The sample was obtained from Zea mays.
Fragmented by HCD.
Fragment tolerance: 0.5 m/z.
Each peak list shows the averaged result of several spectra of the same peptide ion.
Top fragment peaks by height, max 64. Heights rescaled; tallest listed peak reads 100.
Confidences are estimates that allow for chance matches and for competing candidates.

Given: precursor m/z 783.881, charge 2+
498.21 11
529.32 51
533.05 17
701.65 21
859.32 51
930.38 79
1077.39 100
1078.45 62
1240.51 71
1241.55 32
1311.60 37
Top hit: SPAAYFAQSDEKPR
Confidence: probable, 90%
Could also be: none
Formula: C69H103N19O23; Theoretical neutral mass: 1565.7474 Da; Explained intensity: 91%; Order not fixed by the main ion series: S1-A3, Q8-D10, E11-R14
Marked peaks:
498.21 11 ?
529.32 51 y4
533.05 17 ?
701.65 21 ?
859.32 51 y7
930.38 79 y8
1077.39 100 y9
1078.45 62 y9 13C
1240.51 71 y10
1241.55 32 y10 13C
1311.60 37 y11